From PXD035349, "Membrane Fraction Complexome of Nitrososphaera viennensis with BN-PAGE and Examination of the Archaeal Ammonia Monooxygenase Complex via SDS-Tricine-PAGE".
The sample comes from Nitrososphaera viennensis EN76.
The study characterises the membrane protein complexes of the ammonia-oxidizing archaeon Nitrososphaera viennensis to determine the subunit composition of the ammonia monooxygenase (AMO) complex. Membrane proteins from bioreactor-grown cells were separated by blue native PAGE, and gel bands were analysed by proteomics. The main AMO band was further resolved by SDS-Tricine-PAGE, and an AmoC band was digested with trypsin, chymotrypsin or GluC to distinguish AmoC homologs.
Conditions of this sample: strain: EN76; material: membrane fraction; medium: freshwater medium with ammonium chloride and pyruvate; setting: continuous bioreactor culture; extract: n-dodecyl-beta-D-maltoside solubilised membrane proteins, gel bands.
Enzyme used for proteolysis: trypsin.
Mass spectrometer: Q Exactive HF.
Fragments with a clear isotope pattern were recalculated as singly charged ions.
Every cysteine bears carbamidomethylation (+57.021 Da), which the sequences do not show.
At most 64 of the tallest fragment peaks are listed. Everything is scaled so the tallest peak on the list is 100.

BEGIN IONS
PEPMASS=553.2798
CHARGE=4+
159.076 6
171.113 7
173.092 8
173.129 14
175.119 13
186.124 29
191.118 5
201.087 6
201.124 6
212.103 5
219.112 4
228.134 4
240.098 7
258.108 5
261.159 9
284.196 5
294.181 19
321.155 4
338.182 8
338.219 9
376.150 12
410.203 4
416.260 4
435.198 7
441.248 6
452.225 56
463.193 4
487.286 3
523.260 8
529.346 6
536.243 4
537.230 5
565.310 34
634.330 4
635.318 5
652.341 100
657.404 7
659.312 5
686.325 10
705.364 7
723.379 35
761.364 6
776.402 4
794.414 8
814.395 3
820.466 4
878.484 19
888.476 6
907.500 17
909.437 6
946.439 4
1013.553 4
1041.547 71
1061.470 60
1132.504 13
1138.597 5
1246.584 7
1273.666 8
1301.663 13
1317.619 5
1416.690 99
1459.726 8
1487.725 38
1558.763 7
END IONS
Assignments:
175.12  y1 +R
338.18  y2 +Y
452.23  y3 +N
565.31  y4 +L
652.34  y5 +S
723.38  y6 +A
794.41  y7 +A
909.44  y8 +D
171.11  b2 +GL
228.13  b3 +G
878.48  b9
1041.55  b10 +Y
1138.60  b11 +P
1301.66  b12 +Y
1416.69  b13 +D
1487.73  b14 +A
1558.76  b15 +A
321.16  y2-NH3
435.20  y3-NH3
634.33  y5-H2O
635.32  y5-NH3
705.36  y6-H2O
776.40  y7-H2O
338.22  b4-H2O
814.40  b16-H2O(2+)
1013.55  a10
1273.67  a12
1459.73  a14
159.08  int(AS)
173.13  int(SL-CO)
186.12  int(GK)
201.12  int(SL)
258.11  int(DAA)
376.15  int(PDY)
523.26  int(PGRPD)
686.33  int(PGRPDY)
Likeliest peptide: GLGKPGRPDYPYDAASLNYR
ID confidence: high, 99%
Matched intensity: 74%; Bond coverage: 13 of 19; Protein: Putative succinate dehydrogenase/fumarate reductase (sdhC, A0A060HLL6); Protein positions: 102-121; Organism: Nitrososphaera viennensis; Measured neutral mass: 2209.090 Da